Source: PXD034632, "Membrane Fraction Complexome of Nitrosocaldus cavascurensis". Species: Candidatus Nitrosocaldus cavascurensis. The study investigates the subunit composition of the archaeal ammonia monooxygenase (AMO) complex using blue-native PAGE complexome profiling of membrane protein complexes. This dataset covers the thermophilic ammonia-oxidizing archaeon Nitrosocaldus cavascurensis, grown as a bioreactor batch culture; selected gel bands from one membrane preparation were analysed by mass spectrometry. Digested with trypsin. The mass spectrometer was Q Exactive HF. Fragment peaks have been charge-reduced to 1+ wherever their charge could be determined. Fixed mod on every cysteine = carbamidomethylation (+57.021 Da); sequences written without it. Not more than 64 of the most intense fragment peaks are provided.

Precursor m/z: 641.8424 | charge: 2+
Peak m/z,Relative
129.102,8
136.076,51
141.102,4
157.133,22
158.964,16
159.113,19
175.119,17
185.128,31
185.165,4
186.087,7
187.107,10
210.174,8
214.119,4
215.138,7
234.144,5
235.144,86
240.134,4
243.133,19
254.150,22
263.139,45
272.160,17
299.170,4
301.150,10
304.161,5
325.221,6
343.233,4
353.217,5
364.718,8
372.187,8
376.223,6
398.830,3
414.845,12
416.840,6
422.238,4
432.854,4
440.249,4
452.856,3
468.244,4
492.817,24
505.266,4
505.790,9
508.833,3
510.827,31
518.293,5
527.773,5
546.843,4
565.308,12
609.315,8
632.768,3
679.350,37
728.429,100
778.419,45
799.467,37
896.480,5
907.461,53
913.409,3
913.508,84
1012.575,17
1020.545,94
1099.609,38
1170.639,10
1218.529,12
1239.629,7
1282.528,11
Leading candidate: YVLEVNSGFVR
ID confidence: 99%
Molecular formula: C59H91N15O17 | Backbone bonds with an ion: 6 of 10 | Species: Candidatus Nitrosocaldus | Precursor neutral mass: 1281.670 Da | Residues the ladder does not order: Y1-V2, S7-V10
Fragment assignments:
Imm-Y 136.076
y(1) 175.119
a(2) 235.144
b(2) 263.139
int. VNS 301.150
b(3) 376.223
b(4) 505.266
y(5) 565.308
y(6) 679.350
y(7) 778.419
y(8) 907.461
y(9) 1020.545